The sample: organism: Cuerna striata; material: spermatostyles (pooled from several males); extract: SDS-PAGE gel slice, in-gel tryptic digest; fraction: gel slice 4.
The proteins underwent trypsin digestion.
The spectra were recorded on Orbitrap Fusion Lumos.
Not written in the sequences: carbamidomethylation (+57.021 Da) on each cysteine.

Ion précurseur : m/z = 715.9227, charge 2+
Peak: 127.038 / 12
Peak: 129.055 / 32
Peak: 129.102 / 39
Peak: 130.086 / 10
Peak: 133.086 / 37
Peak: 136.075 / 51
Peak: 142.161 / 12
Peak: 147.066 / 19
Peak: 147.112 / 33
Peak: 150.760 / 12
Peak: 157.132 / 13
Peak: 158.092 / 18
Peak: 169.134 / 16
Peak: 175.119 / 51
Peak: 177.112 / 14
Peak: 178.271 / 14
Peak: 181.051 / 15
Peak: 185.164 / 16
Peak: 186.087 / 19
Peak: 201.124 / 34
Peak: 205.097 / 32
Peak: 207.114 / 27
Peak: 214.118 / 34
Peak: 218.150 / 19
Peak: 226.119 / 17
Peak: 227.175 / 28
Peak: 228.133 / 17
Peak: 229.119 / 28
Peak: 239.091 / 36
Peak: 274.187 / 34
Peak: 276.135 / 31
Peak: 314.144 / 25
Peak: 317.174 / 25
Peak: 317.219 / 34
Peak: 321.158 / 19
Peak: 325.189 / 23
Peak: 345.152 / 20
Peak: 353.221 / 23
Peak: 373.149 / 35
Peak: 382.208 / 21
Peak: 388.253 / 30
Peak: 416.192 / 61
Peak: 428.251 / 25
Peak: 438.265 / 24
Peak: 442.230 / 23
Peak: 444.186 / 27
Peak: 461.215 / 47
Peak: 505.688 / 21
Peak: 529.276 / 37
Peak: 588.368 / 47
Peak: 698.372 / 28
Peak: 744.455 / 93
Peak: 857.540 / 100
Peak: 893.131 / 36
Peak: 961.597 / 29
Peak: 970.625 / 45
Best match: FGANAILGVSLAVAK (confident)
PTMs: none; Elemental formula: C66H111N17O18; Monoisotopic mass: 1429.8293 Da; Error: +1.1 ppm; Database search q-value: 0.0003; Protein: Enolase (g.32430, A0A1B6FWI2); Protein positions: 13-27; Observed mass: 1429.831 Da
Matched peaks: 129.102 y1-H2O, 130.086 y1-NH3, 147.112 y1, 201.124 y2-NH3, 205.097 b2, 218.150 y2, 276.135 b3, 314.144 int GANA, 317.219 y3, 373.149 b4-NH3, 388.253 y4, 444.186 b5-NH3, 461.215 b5, 588.368 y6, 744.455 y8, 857.540 y9, 970.625 y10